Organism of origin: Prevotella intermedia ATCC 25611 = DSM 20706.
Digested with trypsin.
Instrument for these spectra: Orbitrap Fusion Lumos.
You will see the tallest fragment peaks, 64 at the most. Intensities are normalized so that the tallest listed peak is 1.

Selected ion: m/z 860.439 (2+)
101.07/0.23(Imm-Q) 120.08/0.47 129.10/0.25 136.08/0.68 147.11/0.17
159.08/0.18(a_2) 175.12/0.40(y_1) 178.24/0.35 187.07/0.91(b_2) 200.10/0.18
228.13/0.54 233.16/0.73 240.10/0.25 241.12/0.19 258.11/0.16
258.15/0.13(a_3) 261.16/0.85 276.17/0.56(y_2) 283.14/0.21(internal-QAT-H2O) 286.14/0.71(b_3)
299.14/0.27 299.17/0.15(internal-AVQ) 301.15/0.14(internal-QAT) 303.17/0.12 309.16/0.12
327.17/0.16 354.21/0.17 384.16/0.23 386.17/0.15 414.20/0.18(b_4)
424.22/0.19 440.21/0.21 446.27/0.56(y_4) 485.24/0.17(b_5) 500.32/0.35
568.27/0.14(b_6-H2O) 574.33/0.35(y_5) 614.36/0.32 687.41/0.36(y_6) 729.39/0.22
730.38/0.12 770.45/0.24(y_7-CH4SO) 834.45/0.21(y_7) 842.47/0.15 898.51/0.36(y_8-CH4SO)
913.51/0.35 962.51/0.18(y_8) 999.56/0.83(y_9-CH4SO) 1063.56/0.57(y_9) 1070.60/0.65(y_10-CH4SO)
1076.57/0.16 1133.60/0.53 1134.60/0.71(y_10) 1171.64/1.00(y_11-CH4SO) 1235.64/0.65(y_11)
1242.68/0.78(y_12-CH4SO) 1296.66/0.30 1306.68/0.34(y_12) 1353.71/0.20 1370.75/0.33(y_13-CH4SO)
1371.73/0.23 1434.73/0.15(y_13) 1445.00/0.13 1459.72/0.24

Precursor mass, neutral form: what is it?
Neutral mass = 2 × (m/z − 1.00728) = 1718.863 Da.

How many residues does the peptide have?
The peptide has 16 residues.

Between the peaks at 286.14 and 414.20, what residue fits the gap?
The gap amounts to 128.06; the matching residue is glutamine (Q) at residue mass 128.06.

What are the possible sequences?
#1 DAVQATATQM(+15.99)LQGITR: 99%
Probable co-eluting peptide: FLYYGYALDNPAGKK/2 at m/z 860.44, with 147.11 y_1, 261.16 b_2, 424.22 b_3, 500.32 y_5, 614.36 y_6, 729.39 y_7, 842.47 y_8, 913.51 y_9, 1076.57 y_10, 1133.60 y_11, 1296.66 y_12, 1459.72 y_13